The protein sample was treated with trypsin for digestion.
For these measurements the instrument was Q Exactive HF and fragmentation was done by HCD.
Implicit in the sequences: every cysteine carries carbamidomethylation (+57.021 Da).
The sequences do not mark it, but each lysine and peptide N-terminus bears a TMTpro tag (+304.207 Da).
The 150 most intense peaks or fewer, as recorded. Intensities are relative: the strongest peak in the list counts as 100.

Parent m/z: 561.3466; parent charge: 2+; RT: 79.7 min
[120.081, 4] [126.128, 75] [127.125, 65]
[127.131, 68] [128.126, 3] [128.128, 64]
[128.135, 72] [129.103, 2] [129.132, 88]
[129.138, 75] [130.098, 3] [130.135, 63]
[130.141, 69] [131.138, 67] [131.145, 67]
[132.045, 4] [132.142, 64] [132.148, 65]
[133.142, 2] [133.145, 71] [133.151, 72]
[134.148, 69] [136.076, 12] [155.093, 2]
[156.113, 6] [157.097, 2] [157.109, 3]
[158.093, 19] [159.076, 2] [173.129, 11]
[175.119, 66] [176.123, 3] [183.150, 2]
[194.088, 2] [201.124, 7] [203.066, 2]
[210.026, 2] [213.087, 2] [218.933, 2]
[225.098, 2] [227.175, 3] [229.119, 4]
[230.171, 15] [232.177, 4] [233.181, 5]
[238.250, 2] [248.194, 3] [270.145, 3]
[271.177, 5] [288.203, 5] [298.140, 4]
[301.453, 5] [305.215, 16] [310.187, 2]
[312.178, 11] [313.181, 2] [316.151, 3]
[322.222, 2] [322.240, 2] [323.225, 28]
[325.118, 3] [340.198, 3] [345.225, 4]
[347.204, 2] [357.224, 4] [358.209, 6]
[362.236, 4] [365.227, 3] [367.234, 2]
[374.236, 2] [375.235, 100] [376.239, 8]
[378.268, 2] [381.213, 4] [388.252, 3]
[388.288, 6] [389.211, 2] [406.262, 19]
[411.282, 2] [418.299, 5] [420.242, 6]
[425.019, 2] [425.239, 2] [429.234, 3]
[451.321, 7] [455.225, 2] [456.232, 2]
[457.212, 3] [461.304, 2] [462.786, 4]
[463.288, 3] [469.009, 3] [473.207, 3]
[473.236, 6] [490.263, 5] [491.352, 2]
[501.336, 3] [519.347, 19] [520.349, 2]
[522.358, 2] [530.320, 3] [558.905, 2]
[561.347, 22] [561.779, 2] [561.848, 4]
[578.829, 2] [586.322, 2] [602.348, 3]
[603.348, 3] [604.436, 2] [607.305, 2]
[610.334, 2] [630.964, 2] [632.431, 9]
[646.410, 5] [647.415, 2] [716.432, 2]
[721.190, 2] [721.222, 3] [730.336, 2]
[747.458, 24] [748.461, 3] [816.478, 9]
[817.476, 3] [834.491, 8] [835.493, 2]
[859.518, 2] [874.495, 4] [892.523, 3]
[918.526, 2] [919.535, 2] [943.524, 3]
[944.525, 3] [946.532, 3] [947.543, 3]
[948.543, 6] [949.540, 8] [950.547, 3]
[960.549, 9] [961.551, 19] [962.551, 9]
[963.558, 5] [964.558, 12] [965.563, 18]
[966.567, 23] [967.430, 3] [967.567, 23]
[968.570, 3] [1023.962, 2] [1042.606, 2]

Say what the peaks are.
175.119 (y1), 288.203 (y2), 375.235 (y3), 490.263 (y4), 603.348 (y5), 716.432 (y6), 406.262 (b1), 519.347 (b2), 632.431 (b3), 747.458 (b4), 834.491 (b5), 157.109 (y1-H2O), 158.093 (y1-NH3), 271.177 (y2-NH3), 357.224 (y3-H2O), 358.209 (y3-NH3), 473.236 (y4-NH3), 586.322 (y5-NH3), 501.336 (b2-H2O), 816.478 (b5-H2O), 378.268 (a1), 491.352 (a2), 604.436 (a3), 561.347 (precursor^2), 173.129 (internal SL-CO), 201.124 (internal SL), 203.066 (internal DS), 227.175 (internal LL), 229.119 (internal LD), 298.140 (internal LDS-H2O), 316.151 (internal LDS), 429.234 (internal LLDS), 305.215 (tag ion), 126.128 (reporter ion), 127.125 (reporter ion), 127.131 (reporter ion), 128.126 (reporter ion), 128.128 (reporter ion), 128.135 (reporter ion), 129.132 (reporter ion), 129.138 (reporter ion), 130.135 (reporter ion), 130.141 (reporter ion), 131.138 (reporter ion), 131.145 (reporter ion), 132.142 (reporter ion), 132.148 (reporter ion), 133.142 (reporter ion), 133.145 (reporter ion), 133.151 (reporter ion), 134.148 (reporter ion), 176.123 (y1 13C), 376.239 (y3 13C), 520.349 (b2 13C), 561.848 (precursor^2 13C), 748.461 (b4 13C), 817.476 (b5-H2O 13C), 835.493 (b5 13C)

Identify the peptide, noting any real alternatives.
TLLDSLR
Estimated probability: 0.99

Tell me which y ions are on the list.
y1, y2, y3, y4, y5 and y6.

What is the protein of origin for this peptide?
RRP12-like protein (Rrp12, Q6P5B0), residues 821 to 827.